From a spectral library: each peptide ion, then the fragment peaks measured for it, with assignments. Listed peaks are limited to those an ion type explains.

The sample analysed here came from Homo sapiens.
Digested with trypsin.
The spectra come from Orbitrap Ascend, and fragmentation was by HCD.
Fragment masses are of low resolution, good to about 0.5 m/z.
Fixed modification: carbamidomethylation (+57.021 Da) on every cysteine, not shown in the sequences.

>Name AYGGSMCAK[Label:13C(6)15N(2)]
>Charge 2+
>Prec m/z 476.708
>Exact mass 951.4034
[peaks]
136.06|72 (Y immonium)
155.10|4 (y1)
207.11|56 (a2)
226.13|3 (y2)
235.03|5 (b2)
292.14|3 (b3)
386.14|18 (y3)
517.28|7 (y4)
604.26|7 (y5)
661.36|13 (y6)
700.34|4 (y7-H2O)
718.40|100 (y7)
719.58|3 (y7 iso1)
881.40|4 (y8)
$$$$
Probability: 99%

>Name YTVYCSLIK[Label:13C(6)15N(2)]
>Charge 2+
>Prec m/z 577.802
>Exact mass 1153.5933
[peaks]
155.09|9 (y1)
237.14|53 (a2)
247.07|32 (b2-H2O)
265.09|24 (b2)
268.23|6 (y2)
381.42|8 (y3)
468.40|15 (y4)
568.84|71 (precursor-H2O++)
628.40|33 (y5)
791.48|93 (y6)
890.56|100 (y7)
991.58|43 (y8)
$$$$
Probability: 99%